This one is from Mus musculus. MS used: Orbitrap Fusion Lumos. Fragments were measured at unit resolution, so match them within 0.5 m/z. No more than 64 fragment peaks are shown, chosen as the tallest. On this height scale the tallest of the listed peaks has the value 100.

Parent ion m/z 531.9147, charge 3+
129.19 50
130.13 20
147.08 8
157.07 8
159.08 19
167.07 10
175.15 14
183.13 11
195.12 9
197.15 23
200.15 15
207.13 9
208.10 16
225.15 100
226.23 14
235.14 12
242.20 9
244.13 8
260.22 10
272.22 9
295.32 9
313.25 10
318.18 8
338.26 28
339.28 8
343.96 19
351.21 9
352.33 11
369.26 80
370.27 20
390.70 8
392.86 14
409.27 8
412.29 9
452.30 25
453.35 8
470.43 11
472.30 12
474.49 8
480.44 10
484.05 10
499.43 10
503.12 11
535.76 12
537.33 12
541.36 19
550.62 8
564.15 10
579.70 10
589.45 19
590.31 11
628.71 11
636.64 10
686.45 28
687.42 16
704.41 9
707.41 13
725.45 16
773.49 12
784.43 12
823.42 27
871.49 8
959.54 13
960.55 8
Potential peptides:
#1 SHIAQWSPHT[Phospho]PPR	firm, 99%
Monoisotopic mass: 1592.7249 Da
Mass error: -1.7 ppm
Matched intensity: 49%
Taxon: Mus musculus
Stretches of unproven order: S1-H2, P8-T10
Explained peaks:
ion	m/z
immonium W	159.08
y1	175.15
a2	197.15
b2-18	207.13
b2	225.15
y2	272.22
b3	338.26
y3-18	351.21
y3	369.26
y3 isotope	370.27
y6^2	392.86
b4	409.27
y4-98	452.30
y4-98 isotope	453.35
y8-98^2	480.44
precursor-98^3	499.43
b5	537.33
y5-98	589.45
y6-98	686.45
y7-98	773.49
y6	784.43
y7	871.49
y8-98	959.54
y8-98 isotope	960.55